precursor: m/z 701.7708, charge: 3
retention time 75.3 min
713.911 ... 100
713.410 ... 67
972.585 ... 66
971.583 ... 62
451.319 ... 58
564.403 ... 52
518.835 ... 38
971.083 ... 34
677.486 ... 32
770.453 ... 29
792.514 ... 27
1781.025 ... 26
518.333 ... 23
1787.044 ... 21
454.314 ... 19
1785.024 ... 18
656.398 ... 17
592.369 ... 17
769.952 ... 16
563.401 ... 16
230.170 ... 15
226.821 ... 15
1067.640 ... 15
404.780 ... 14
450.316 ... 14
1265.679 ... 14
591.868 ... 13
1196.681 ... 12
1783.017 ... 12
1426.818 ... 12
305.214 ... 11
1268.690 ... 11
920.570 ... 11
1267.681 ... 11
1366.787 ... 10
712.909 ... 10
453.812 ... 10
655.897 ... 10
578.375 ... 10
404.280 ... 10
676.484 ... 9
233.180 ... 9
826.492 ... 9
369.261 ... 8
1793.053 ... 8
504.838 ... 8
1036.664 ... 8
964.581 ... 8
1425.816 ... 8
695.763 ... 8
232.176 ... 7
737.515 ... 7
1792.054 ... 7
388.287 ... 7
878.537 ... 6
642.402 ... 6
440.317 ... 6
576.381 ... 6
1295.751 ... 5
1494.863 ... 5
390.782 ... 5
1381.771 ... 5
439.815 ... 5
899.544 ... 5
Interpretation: [+304.2071]-K[+304.2071]AVEFQDILK[+304.2071]
Reliability: 99%
Mods: a TMTpro tag on the N-terminus, a TMTpro tag on K1 and a TMTpro tag on K10; Cleavages seen: 9 of 9; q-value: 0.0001
Peaks accounted for: 713.911 -> b_7(2+), 451.319 -> y_1, 564.403 -> y_2, 518.835 -> b_4(2+), 677.486 -> y_3, 770.453 -> b_8(2+), 792.514 -> y_4, 454.314 -> b_3(2+), 656.398 -> b_6(2+), 592.369 -> b_5(2+), 1067.640 -> y_6, 404.780 -> b_2(2+), 1196.681 -> y_7, 1426.818 -> b_7, 305.214 -> cleaved tag, 920.570 -> y_5, 1366.787 -> y_9, 369.261 -> b_1(2+), 1036.664 -> b_4, 695.763 -> p-H2O(3+), 737.515 -> b_1, 1295.751 -> y_8

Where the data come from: Peptides were generated by digestion with trypsin. Source instrument: Orbitrap Fusion Lumos.